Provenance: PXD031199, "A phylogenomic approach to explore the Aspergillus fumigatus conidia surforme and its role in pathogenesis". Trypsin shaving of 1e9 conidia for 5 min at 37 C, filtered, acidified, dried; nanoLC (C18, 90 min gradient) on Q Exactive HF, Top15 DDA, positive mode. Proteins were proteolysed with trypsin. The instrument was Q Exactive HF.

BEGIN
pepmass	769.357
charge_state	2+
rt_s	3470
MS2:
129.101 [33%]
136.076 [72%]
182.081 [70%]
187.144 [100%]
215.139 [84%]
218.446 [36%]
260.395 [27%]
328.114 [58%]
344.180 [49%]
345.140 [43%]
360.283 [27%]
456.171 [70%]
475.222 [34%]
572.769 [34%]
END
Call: TIEMLPDDQIEAY
Conf.: likely, 75%
Peak assignments: y1 182.081; b2 215.139; b3 344.180; b4 475.222; a2 187.144; internal PDD 328.114; internal PDDQ 456.171; immonium Y 136.076